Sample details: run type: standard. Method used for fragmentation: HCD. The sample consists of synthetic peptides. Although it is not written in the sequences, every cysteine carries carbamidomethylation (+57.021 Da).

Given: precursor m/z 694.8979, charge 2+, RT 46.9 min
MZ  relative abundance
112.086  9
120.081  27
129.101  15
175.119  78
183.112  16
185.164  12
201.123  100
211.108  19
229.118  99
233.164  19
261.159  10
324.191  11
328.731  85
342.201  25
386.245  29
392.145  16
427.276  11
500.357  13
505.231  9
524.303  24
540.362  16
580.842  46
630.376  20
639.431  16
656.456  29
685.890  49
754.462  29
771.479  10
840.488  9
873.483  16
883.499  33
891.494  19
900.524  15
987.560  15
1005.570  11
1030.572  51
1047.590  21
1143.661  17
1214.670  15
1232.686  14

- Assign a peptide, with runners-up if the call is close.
  EVIFEDVLLRR, confident, 99%

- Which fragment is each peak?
  175.119 is y1, 656.456 is y5, 328.731 is y5^2, 771.479 is y6, 386.245 is y6^2, 900.524 is y7, 1047.590 is y8, 524.303 is y8^2, 580.842 is y9^2, 630.376 is y10^2, 229.118 is b2, 342.201 is b3, 1214.670 is b10, 427.276 is y3-NH3, 540.362 is y4-NH3, 639.431 is y5-NH3, 754.462 is y6-NH3, 883.499 is y7-NH3, 1030.572 is y8-NH3, 1143.661 is y9-NH3, 211.108 is b2-H2O, 324.191 is b3-H2O, 201.123 is a2, 685.890 is p-H2O^2, 233.164 is int IF-CO, 261.159 is int IF, 392.145 is int FED, 505.231 is int IFED, 112.086 is R-NH3 immonium, 120.081 is F immonium